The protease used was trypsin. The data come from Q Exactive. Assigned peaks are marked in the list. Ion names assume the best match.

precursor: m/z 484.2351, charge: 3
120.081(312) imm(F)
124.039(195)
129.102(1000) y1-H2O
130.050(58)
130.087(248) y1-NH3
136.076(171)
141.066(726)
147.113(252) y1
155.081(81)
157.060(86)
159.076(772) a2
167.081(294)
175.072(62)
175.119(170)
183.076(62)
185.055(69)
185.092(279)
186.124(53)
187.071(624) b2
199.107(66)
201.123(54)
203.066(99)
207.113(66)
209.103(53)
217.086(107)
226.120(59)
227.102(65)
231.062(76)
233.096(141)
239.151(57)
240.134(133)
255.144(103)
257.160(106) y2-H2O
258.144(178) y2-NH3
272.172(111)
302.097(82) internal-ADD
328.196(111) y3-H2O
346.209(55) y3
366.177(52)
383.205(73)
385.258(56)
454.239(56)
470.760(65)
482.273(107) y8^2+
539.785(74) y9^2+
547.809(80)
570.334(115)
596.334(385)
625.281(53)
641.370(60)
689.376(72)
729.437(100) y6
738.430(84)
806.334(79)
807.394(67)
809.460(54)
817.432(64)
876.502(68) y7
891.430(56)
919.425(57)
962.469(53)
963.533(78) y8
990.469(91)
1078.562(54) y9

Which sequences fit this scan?
GEADDSFNRLAQK
Est. probability: 99%